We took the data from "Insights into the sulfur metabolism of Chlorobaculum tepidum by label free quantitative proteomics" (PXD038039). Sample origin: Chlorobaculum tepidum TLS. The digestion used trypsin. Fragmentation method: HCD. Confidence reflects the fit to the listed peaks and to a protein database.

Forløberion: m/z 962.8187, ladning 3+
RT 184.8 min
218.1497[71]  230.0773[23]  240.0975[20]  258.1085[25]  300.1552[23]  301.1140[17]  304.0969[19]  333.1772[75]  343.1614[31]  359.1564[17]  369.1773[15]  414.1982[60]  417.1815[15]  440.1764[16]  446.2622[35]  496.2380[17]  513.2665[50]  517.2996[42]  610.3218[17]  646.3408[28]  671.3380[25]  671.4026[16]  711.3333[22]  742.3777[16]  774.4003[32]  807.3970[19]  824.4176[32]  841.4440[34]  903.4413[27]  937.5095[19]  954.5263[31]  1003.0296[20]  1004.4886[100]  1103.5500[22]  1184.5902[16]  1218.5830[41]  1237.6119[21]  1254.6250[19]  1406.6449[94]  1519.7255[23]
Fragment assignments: y(2) +AK at 218.1497; y(3) +D at 333.1772; y(4) +I at 446.2622; y(5) +A at 517.2996; y(6) +E at 646.3408; y(7) +Q at 774.4003; y(8) +E at 903.4413; y(9) +T at 1004.4886; y(10) +V at 1103.5500; y(11) +D at 1218.5830; y(13) +GM at 1406.6449; y(14) +L at 1519.7255; b(3) +AVE at 300.1552; b(4) +N at 414.1982; b(5) +V at 513.2665; b(8) +NTL at 841.4440; b(9) +I at 954.5263; b(12) +NDA at 1254.6250; b(5)-NH3 at 496.2380; b(7)-NH3 at 711.3333; b(8)-NH3 at 824.4176; b(12)-NH3 at 1237.6119; internal-ND at 230.0773; internal-EQ-H2O at 240.0975; internal-EQ at 258.1085; internal-NDA at 301.1140; internal-GMD at 304.0969; internal-VEN at 343.1614; internal-TEQ at 359.1564; internal-LGMD at 417.1815
Sequences that fit:
1. AVENVNTLINDALLGMDVTEQEAIDAK - 0.99
Formula: C122H204N32O46S; Theoretical neutral mass: 2885.4328 Da; Precursor mass error: +0.5 ppm; Cleavages seen: 18 of 26; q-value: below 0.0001; Protein: Enolase 2 (eno2, Q8KG25); Residues: 66-92; Species: Chlorobaculum tepidum; Precursor neutral mass: 2885.434 Da; Order taken from the database: A1-E3, N6-L8, N10-A12, G15-M16, A26-K27